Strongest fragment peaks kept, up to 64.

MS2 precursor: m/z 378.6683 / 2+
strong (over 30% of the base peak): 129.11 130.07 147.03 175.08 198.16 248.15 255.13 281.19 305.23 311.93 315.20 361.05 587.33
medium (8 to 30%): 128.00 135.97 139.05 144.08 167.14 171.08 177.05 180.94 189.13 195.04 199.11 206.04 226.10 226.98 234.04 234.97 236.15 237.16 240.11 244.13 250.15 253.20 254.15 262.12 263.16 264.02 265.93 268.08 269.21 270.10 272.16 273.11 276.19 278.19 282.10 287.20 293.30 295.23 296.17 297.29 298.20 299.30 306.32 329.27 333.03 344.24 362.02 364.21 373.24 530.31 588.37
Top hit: AGGS(ph)VGTK
Confidence: firm
Elemental formula: C27H50N9O14P | Error: +0.7 ppm | Share of listed intensity explained: 20% | Protein's organism: Mus musculus
Matched peaks:
b2+	129.11
y1+	147.03
y2+	248.15
b4-H3PO4+	255.13
y3+	305.23
y6-H3PO4+	530.31
y7-H3PO4+	587.33

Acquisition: This sample is of Mus musculus origin. The instrument used was Orbitrap Fusion Lumos. The fragment scans are low resolution (about ±0.5 m/z).